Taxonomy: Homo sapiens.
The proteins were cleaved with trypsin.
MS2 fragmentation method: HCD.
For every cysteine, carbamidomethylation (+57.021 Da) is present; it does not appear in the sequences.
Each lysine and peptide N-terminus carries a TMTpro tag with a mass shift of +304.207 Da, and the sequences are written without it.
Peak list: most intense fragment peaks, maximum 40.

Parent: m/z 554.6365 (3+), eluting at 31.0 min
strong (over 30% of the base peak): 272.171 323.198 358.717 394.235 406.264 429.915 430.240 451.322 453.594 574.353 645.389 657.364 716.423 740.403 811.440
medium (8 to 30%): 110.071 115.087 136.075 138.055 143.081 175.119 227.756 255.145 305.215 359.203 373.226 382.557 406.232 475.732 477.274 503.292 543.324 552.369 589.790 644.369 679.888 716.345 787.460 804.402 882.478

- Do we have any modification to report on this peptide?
  Yes, this peptide carries oxidation on M8.

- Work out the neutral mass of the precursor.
  1660.888 Da, obtained as 3 × (m/z − 1.00728).

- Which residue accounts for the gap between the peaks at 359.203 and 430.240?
  For a gap of 71.037, the match is alanine (A), with residue mass 71.037.

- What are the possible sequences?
  TPAAAAAM[Oxidation]NLASPR - 99%

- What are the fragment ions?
  115.087 -> AA-CO internal, 143.081 -> AA internal, 175.119 -> y1, 255.145 -> y2-NH3, 272.171 -> y2, 305.215 -> whole tag, 359.203 -> y3, 406.264 -> b1, 430.240 -> y4, 543.324 -> y5, 574.353 -> b3, 645.389 -> b4, 657.364 -> y6, 716.423 -> b5, 740.403 -> y7-CH4SO, 787.460 -> b6, 804.402 -> y7, 811.440 -> y8-CH4SO, 882.478 -> y9-CH4SO

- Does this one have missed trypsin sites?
  It has none.

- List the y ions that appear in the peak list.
  y1, y2, y3, y4, y5, y6 and y7.